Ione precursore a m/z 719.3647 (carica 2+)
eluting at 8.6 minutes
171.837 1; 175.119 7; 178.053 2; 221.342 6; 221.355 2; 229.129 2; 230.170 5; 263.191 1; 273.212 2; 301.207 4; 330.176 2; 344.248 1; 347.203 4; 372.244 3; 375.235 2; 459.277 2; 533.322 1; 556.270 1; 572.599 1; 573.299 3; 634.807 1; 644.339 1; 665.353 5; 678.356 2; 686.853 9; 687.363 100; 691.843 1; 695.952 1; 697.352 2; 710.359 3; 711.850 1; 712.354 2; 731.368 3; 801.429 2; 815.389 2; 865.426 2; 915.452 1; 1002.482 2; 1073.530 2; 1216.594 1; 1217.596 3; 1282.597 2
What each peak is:
175.119  y1 +R
347.203  y3 +TA
573.299  y5 +PE
301.207  b1 +(+229.16)-A
372.244  b2 +A
459.277  b3 +S
865.426  b7
229.129  y2-NH3
330.176  y3-NH3
556.270  y5-NH3
915.452  y9-CH4SO
1002.482  y10-CH4SO
801.429  b7-CH4SO
273.212  a1
344.248  a2
687.363  parent-CH4SO++
710.359  parent-H2O++
230.170  tag ion
Candidates:
#1 (+229.16)-AASGTM(+15.99)TPETAR, probability 99%
Formula: C55[13C]4H101N16[15N]O22S; Error: +1.1 ppm; Matched intensity: 73%; From protein: DUF4129 domain-containing protein (E8L03_00240, A0ABX6NB27); Taxon: Oceanidesulfovibrio marinus

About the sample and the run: Biological source: Oceanidesulfovibrio marinus. Conditions of this sample: run type: fraction series; strain: CS1; material: cells. Cleavage enzyme: trypsin. Spectra were acquired by HCD fragmentation; the instrument was Q Exactive Plus.